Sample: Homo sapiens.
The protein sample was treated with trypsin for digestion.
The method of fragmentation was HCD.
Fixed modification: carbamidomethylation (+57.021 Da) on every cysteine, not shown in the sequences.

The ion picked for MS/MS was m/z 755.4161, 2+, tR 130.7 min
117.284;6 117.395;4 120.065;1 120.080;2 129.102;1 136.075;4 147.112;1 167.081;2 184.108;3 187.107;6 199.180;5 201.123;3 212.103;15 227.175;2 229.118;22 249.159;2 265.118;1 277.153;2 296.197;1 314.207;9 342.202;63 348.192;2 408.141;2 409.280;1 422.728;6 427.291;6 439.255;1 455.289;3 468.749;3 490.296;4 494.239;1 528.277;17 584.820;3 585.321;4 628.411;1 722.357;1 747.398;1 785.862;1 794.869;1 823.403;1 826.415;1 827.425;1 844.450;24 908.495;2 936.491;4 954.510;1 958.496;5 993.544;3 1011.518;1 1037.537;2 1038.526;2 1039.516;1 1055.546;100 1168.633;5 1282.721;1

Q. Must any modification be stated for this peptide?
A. No, none to report.

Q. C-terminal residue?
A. Threonine (T)

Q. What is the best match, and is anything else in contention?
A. IDIIPNPQERTLT (very high, 99%)

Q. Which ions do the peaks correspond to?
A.
120.065: y1
184.108: PN-CO internal
199.180: II-CO internal
201.123: a2
212.103: PN internal
227.175: II internal
229.118: b2
314.207: a3
342.202: b3
422.728: y7++
427.291: a4
439.255: DIIP internal
455.289: b4
490.296: y4
528.277: y9++
584.820: y10++
585.321: y10++ 13C
722.357: PNPQER internal
747.398: y6
827.425: y7-NH3
844.450: y7
958.496: y8
1037.537: y9-H2O
1038.526: y9-NH3
1055.546: y9
1168.633: y10